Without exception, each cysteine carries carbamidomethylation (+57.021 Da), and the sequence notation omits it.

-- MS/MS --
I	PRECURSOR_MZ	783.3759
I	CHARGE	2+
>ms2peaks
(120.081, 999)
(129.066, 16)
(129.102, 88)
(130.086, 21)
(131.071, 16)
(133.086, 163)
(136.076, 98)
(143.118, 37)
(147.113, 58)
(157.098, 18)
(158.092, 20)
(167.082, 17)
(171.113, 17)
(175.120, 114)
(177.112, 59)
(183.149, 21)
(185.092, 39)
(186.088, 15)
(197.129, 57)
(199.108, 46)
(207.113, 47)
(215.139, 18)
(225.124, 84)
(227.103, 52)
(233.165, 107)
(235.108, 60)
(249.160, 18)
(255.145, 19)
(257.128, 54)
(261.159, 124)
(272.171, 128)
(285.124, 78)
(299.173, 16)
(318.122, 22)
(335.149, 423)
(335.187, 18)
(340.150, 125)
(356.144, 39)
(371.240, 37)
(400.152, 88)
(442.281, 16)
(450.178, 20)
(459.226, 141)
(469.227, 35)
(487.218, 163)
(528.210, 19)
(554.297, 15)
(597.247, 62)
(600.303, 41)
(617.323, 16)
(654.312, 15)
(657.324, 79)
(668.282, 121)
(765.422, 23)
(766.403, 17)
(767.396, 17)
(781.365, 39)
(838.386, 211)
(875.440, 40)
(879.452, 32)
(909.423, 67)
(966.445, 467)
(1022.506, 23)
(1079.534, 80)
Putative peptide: [Gln->pyro-Glu]-QLDFLGAGLAFDCR, high, 99%
Formula: C70H104N18O21S
Monoisotopic mass: 1564.7344 Da
Intensity explained: 71%
Bonds covered: 12 of 13
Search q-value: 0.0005
Observed mass: 1564.737 Da
Order taken from the database: Q1-L2
Matched peaks:
120.081,imm(F)
966.445,y9
335.149,y2
838.386,y7
487.218,b4
459.226,a4
340.150,b3
261.159,FL internal
668.282,y5
175.120,y1
233.165,FL-CO internal
225.124,b2
1079.534,y10
657.324,b6
909.423,y8
597.247,y4
197.129,a2
207.113,b2-H2O
600.303,b5
781.365,y6
143.118,LG-CO internal
318.122,y2-NH3
158.092,y1-NH3
450.178,y3
171.113,LG internal
129.066,GA internal
299.173,LGAG internal
186.088,GAG internal

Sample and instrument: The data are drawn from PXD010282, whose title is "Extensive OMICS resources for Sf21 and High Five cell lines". Species listed for the study: Spodoptera frugiperda and Trichoplusia ni. The sample was digested using trypsin. The peak lists were processed by MaxQuant, which moves fragments of known charge to their 1+ m/z.